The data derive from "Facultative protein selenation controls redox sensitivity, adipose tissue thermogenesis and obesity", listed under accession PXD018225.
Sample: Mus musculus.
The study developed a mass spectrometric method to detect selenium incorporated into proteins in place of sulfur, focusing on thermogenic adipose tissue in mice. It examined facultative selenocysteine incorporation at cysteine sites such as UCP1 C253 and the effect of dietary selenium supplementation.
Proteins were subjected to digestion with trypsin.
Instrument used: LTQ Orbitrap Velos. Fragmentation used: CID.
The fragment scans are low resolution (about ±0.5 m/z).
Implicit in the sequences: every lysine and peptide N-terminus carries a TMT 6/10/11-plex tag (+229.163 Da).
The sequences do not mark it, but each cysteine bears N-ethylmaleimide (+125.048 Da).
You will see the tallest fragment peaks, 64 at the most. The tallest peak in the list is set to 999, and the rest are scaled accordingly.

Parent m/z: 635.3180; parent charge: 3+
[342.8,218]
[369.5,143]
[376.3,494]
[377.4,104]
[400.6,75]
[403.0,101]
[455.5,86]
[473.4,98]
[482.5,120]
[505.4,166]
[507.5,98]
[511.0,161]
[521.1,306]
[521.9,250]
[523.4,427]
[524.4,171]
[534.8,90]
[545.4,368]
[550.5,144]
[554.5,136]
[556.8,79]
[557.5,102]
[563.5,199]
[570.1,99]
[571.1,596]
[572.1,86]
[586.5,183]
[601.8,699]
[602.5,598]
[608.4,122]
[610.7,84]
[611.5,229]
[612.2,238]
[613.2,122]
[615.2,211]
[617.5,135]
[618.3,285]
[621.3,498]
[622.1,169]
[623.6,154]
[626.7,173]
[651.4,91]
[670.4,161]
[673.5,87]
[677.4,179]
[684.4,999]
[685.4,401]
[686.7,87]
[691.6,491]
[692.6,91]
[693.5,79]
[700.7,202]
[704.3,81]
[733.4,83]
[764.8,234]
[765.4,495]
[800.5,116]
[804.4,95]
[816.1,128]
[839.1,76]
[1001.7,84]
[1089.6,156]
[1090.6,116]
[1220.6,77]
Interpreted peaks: 376.3 y1; 523.4 y2; 670.4 y3; 507.5 y5++; 733.4 b5; 804.4 b6; 403.0 b6++; 691.6 b10++; 764.8 b11++; 505.4 y2-H2O; 586.5 y7++ or b4; 377.4 y1 M+1; 524.4 y2 M+1
Proposed sequence: GSDPFASDCFFK (0.90)
Modifications: only the fixed ones | Monoisotopic mass: 1902.9228 Da | Precursor mass error: +4.9 ppm | Matched intensity: 21% | Backbone bonds with an ion: 6 of 11 | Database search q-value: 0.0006 | Protein match: Epidermal growth factor receptor substrate 15 (Eps15, P42567) | Species: Mus musculus | Residues the ladder does not order: G1-F5, D8-C9